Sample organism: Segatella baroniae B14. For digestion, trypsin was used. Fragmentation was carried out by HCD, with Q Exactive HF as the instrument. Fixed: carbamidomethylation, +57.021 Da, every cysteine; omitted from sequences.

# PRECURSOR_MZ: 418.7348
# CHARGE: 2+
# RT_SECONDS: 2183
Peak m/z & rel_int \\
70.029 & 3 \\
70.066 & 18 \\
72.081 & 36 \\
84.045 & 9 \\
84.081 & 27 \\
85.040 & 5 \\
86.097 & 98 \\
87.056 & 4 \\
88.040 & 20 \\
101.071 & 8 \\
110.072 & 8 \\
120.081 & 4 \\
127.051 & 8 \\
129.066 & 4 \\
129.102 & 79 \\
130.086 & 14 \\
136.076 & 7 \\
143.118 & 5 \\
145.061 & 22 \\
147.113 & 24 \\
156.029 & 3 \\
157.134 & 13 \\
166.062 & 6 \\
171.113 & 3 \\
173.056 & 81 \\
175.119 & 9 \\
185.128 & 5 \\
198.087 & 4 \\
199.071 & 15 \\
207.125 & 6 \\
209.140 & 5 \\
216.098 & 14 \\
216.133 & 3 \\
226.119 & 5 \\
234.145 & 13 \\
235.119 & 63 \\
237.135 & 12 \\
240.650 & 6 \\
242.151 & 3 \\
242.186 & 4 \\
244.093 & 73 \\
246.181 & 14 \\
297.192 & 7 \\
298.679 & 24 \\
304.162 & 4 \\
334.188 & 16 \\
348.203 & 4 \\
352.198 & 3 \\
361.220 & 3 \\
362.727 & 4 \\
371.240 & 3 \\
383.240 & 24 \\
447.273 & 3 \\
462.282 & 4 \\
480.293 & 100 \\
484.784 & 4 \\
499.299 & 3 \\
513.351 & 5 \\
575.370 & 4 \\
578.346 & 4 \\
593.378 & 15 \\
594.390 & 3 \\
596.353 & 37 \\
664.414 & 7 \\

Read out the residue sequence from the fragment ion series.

A precursor at m/z 418.7348 with charge 2+ means a neutral mass of 835.455 Da.

From a start of water plus a proton (19.018), the y ions read from the C-terminal end:
y1 147.113: +128.095 = K
y2 246.181: +99.068 = V
y3 383.240: +137.059 = H
y4 480.293: +97.053 = P
y5 593.378: +113.085 = L/I
y6 664.414: +71.036 = A
Mass difference, last y ion to MH+: 172.05 = possibly D + G (order not shown)

We read the b series from the N-terminus, starting from a proton (1.007):
b2 173.056: +172.049 = possibly D + G (order not shown)
b3 244.093: +71.037 = A

These steps get as far as [172.049 Da]ALPHVK, leaving the gaps open. Each L may be isoleucine.

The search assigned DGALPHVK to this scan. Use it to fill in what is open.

172.049: DG, 172.048 by calculation
Whole peptide: calculated 835.455 Da, measured 835.455.

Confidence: near certain, 99%
Marked peaks: y1 147.113; y2 246.181; y3 383.240; y4 480.293; y4 2+ 240.650; y5 593.378; y5 2+ 297.192; y6 664.414; y7 2+ 361.220; b2 173.056; b3 244.093; y1-H2O 129.102; y1-NH3 130.086; y4-H2O 462.282; a1 88.040; a2 145.061; a3 216.098; int GA-CO 101.071; int GA 129.066; int AL-CO 157.134; int AL 185.128; int PH-CO 207.125; int HV-CO 209.140; int PH 235.119; int HV 237.135; int GAL 242.151; int PHV 334.188; int LPH 348.203; int LPHV 447.273; immonium P 70.066; immonium V 72.081; immonium K-NH3 84.081; immonium L/I 86.097; immonium H 110.072